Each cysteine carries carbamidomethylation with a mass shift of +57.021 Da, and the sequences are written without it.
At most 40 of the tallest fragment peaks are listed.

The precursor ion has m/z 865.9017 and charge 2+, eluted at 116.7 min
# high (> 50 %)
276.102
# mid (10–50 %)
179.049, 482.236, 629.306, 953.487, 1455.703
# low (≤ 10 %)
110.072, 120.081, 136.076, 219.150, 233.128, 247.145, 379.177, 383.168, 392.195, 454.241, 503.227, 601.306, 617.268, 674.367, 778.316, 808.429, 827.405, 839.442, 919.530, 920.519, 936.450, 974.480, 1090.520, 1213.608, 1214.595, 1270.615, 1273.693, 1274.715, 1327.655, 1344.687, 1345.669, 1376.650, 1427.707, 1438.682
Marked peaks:
- y1, 179.049
- y2, 276.102
- y7, 778.316
- b4, 383.168
- b5, 482.236
- b6, 629.306
- b8, 839.442
- b9, 953.487
- b11, 1213.608
- b12, 1270.615
- b13, 1327.655
- b14, 1455.703
- b14-17, 1438.682
- a5, 454.241
- a14, 1427.707
- int VF-28, 219.150
- int VF, 247.145
- int PYGGQ, 503.227
- immonium H, 110.072
- immonium F, 120.081
- immonium Y, 136.076
Possible peptides:
1) GTSHVFPINPYGGQPC (almost certain)
Modifications: only the fixed ones
Chemical formula: C77H111N21O23S
Theoretical neutral mass: 1729.7882 Da
Mass error: +0.4 ppm
Backbone bonds with an ion: 10 of 15
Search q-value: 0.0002
Peptide ends: one end was not made by the enzyme
Order not fixed by the main ion series: G1-H4, P7-I8, P10-Y11

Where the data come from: Conditions of this sample: organism: Gallus gallus; fraction: high-pH fraction 7. Protease used: trypsin. Fragmentation was carried out by HCD, with Q Exactive as the instrument.